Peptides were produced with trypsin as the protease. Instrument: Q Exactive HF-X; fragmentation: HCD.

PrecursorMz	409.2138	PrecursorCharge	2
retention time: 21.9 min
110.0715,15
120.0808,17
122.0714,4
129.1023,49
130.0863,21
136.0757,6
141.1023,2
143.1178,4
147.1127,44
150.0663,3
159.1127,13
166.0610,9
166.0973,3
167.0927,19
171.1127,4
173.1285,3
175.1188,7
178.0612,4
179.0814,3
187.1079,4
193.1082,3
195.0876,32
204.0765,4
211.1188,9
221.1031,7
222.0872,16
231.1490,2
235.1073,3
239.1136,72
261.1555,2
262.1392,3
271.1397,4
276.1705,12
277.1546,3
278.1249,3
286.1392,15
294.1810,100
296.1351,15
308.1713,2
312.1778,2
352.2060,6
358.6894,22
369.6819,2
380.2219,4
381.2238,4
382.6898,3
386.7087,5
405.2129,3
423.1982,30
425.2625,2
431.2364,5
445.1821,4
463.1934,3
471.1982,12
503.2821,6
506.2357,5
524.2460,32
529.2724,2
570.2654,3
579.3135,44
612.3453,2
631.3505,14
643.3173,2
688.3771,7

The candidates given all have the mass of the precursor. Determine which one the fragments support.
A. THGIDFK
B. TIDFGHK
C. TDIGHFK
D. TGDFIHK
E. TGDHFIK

Option A, THGIDFK. b and y ions matched: 7 for A, 2 for B, 5 for C, 2 for D and 2 for E.

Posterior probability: 99%
Assigned peaks: 147.1127 -> y1, 294.1810 -> y2, 579.3135 -> y5, 358.6894 -> y6(2+), 239.1136 -> b2, 296.1351 -> b3, 524.2460 -> b5, 129.1023 -> y1-H2O, 130.0863 -> y1-NH3, 276.1705 -> y2-H2O, 277.1546 -> y2-NH3, 221.1031 -> b2-H2O, 278.1249 -> b3-H2O, 506.2357 -> b5-H2O, 211.1188 -> a2, 143.1178 -> internal GI-CO, 167.0927 -> internal HG-CO, 171.1127 -> internal GI, 195.0876 -> internal HG, 286.1392 -> internal GID, 308.1713 -> internal HGI, 423.1982 -> internal HGID, 110.0715 -> imm(H), 120.0808 -> imm(F)